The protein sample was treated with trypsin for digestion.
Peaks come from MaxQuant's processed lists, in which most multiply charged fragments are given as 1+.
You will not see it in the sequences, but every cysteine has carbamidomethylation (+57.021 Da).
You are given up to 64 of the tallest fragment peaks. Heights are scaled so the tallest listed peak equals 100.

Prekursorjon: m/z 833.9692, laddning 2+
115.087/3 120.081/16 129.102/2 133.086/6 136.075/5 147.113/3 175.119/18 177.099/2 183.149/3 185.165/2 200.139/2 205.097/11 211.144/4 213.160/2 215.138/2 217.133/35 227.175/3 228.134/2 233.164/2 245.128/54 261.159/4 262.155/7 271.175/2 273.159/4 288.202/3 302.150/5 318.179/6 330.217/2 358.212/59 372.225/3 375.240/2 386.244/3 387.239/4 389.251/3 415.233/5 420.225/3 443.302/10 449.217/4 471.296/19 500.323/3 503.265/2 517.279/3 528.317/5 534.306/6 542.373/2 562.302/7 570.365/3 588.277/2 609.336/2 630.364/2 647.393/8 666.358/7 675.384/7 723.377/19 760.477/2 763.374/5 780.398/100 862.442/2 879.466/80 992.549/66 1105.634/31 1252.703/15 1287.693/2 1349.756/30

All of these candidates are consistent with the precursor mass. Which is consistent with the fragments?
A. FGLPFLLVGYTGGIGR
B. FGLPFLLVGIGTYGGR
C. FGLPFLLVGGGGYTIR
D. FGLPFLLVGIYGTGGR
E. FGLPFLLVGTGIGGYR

FGLPFLLVGGGGYTIR, candidate C.

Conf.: 99%
Peak identities: 120.08 Imm-F; 136.08 Imm-Y; 175.12 y1; 177.10 a2; 183.15 internal LP-CO; 185.17 internal LV-CO; 205.10 b2; 211.14 internal LP; 213.16 internal LV; 215.14 internal TI; 217.13 internal PF-CO; 227.18 internal LL; 233.16 internal FL-CO; 245.13 internal PF; 261.16 internal FL; 271.18 y2-NH3; 288.20 y2; 318.18 b3; 358.21 internal LPF; 372.23 y3-NH3; 387.24 a4; 389.25 y3; 415.23 b4; 471.30 internal LPFL; 534.31 y4-H2O; 562.30 b5; 570.37 internal PFLLV; 609.34 y5; 647.39 a6; 666.36 y6; 675.38 b6; 723.38 y7; 763.37 y8-NH3; 780.40 y8; 862.44 y9-NH3; 879.47 y9; 992.55 y10; 1105.63 y11; 1252.70 y12; 1349.76 y13